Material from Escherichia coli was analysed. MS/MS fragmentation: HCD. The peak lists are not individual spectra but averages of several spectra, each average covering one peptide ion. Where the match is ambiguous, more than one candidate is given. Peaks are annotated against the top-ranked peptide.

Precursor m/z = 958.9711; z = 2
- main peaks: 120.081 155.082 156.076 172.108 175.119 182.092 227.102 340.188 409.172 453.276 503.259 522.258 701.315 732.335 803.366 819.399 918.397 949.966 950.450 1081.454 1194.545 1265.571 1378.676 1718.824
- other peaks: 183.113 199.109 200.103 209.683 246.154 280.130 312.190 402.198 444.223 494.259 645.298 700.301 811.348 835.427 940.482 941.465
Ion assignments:
- a2+, 172.108
- y1+, 175.119
- b2-H2O+, 182.092
- internal PE-CO, 199.109
- b2+, 200.103
- internal PE, 227.102
- y2+, 246.154
- b3-NH3+, 280.130
- internal PEI, 340.188
- b4-NH3+, 409.172
- internal PEII, 453.276
- y4+, 503.259
- b5-NH3+, 522.258
- y7+, 803.366
- y8+, 918.397
- parent-H2O++, 949.966
- parent-NH3++, 950.450
- y9+, 1081.454
- y10+, 1194.545
- y11+, 1265.571
- y12+, 1378.676
Peptide call: QAPEIIALYDQGDEQAR
Reliability: very high
Alternative assignments: n/a
Modifications: none; Molecular formula: C82H129N23O30; Calculated monoisotopic mass: 1915.9276 Da; Explained intensity: 69%; Stretches of unproven order: Q1-A2, P3-I5, Q11-D13, E14-Q15